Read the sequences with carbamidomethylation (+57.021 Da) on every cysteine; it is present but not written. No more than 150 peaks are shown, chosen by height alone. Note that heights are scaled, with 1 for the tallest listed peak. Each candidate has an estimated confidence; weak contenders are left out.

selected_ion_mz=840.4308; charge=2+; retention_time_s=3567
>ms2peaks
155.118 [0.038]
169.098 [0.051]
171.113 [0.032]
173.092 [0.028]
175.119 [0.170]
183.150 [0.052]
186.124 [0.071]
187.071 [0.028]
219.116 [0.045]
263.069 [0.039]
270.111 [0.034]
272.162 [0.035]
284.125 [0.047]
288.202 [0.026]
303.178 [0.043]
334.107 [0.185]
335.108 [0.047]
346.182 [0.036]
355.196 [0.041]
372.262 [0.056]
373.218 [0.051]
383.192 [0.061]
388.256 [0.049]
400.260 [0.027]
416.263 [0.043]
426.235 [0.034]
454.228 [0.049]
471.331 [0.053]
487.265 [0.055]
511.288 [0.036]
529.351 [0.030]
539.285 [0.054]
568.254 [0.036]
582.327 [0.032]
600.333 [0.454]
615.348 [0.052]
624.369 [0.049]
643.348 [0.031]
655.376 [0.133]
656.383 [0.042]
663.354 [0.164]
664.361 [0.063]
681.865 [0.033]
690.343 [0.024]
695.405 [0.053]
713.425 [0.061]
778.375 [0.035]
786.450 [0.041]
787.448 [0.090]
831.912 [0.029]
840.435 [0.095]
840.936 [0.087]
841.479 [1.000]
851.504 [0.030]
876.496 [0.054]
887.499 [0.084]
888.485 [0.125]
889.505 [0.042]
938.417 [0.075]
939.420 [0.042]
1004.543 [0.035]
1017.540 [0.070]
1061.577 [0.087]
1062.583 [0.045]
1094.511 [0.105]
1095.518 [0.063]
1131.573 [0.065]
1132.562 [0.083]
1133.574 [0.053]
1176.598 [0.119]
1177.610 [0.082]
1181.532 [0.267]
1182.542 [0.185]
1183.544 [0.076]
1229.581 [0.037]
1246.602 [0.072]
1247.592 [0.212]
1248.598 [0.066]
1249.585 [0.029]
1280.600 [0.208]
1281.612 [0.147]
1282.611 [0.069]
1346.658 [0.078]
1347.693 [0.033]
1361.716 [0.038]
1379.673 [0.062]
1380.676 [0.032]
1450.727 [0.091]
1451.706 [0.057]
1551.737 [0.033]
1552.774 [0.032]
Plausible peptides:
  KTAVVSGVCDGFIGNR | 99%
PTMs: only the fixed ones; Theoretical neutral mass: 1678.8461 Da; Precursor mass error: +0.6 ppm; Share of listed intensity explained: 29%; Cleavages seen: 11 of 15; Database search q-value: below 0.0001; Source protein: Fused 3-hydroxybutyryl-CoA epimerase and delta(3)-cis-delta(2)-trans-enoyl-CoA isomerase and enoyl-CoA hydratase 3-hydroxyacyl-CoA dehydrogenase (fadB, Q1LM92); Protein positions: 465-480; Order not shown by the fragments: G7-V8, G11-I13, G14-N15
Fragment matches:
1181.532	y11
1280.600	y12
1182.542	y11 isotope
175.119	y1
663.354	y6
1281.612	y12 isotope
1094.511	y10
1450.727	y14
1183.544	y11 2nd isotope
938.417	y8
1282.611	y12 2nd isotope
664.361	y6 isotope
1095.518	y10 isotope
1379.673	y13
372.262	a4
939.420	y8 isotope
346.182	y3
778.375	y7
272.162	int(TAV)
1551.737	y15
1380.676	y13 isotope
831.912	p-NH3 2+
400.260	b4
690.343	y13 2+
Likely co-fragmented peptide: ADM[Oxidation]VDDETGEALIQR, 2+, precursor 839.88. Ions: b2 187.071, y2 303.178, b3 334.107, y3 416.263, y7 786.450, y8 887.499

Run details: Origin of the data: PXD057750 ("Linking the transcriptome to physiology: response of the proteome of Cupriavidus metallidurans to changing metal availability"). The sample analysed here came from Cupriavidus metallidurans CH34. Recorded for this sample: medium: Tris-buffered mineral salt medium with sodium gluconate. The protease used was trypsin. Measured on Orbitrap Exploris 480 (HCD).